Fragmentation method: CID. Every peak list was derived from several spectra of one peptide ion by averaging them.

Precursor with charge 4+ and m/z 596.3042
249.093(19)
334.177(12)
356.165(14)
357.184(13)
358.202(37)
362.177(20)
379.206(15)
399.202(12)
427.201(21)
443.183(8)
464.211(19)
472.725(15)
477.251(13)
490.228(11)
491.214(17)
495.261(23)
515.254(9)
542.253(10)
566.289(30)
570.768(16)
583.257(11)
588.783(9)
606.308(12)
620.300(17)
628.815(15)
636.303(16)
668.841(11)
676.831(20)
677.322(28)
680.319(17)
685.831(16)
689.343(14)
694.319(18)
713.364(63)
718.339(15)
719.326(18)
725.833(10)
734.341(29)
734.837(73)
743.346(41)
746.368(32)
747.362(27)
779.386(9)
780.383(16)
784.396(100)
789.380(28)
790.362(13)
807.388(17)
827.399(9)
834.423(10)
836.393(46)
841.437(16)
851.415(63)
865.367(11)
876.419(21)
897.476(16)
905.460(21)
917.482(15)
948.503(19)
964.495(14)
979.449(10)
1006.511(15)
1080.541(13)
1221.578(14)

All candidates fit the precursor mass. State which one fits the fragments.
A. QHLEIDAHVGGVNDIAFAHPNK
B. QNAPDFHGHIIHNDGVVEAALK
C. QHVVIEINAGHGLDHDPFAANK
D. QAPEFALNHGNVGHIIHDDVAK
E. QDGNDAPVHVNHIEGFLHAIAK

A, QHLEIDAHVGGVNDIAFAHPNK.

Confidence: 99%
Fragment annotation:
249.093 b2-NH3
356.165 internal-FAH
357.184 y6²⁺
358.202 y3
362.177 b3-NH3
379.206 b3
427.201 internal-AFAH
464.211 b8-NH3²⁺
472.725 b8²⁺
477.251 y4-H2O
490.228 b4-H2O
491.214 b4-NH3
495.261 y4
542.253 b10-NH3²⁺
566.289 y5
570.768 b11-NH3²⁺
606.308 b17³⁺
620.300 b12-NH3²⁺
628.815 b12²⁺
676.831 b13-H2O²⁺
677.322 b13-NH3²⁺
685.831 b13²⁺
713.364 y6
718.339 b6-H2O
719.326 b6-NH3
734.341 b14-H2O²⁺
734.837 b14-NH3²⁺
743.346 b14²⁺
779.386 y15-H2O²⁺
784.396 y7
789.380 b7-H2O
790.362 b7-NH3
807.388 b7
897.476 y8